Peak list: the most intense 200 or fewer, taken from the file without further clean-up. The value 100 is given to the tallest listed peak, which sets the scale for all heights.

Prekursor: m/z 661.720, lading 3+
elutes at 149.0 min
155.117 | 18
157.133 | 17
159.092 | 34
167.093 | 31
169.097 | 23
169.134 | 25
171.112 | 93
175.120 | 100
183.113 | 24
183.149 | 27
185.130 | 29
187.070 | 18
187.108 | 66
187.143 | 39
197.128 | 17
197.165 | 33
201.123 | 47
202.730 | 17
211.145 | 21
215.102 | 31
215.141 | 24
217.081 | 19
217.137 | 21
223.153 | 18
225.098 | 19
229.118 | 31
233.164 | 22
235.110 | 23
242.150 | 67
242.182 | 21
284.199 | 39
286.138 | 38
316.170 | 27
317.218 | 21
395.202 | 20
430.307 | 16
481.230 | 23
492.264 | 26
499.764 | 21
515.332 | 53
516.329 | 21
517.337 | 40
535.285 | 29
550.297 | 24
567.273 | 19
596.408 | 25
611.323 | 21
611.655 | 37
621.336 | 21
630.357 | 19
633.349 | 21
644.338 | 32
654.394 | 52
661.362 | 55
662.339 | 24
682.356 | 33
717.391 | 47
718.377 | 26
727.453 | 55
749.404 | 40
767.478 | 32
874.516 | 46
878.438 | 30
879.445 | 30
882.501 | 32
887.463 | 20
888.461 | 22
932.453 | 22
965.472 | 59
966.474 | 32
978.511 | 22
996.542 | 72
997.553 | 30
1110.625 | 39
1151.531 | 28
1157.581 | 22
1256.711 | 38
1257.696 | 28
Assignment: KIAGLLMFINDIHSLGLK 99%
Molecular formula: C92H155N23O23S | Monoisotopic mass: 1982.1387 Da | Backbone bonds with an ion: 11 of 17 | Organism: Cupriavidus metallidurans | Observed mass: 1982.138 Da | Cleavage: one end was not made by the enzyme
Peak identities:
233.164	b5-H2O++
242.150	internal IAG
242.182	b2
284.199	internal GLL
317.218	y3
395.202	internal HSLG
430.307	y4
517.337	y5
596.408	b6
654.394	y6
727.453	b7
767.478	y7
874.516	b8
882.501	y8
996.542	y9
997.553	y9 iso1
1256.711	y11

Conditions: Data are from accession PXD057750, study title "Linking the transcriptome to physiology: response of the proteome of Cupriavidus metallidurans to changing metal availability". Taxon: Cupriavidus metallidurans CH34. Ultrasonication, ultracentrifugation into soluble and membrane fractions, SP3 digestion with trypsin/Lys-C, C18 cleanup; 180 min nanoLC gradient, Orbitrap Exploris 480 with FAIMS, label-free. Experimental condition: medium: Tris-buffered mineral salt medium with sodium gluconate. Digested with trypsin. Recorded with HCD fragmentation (instrument: Orbitrap Exploris 480).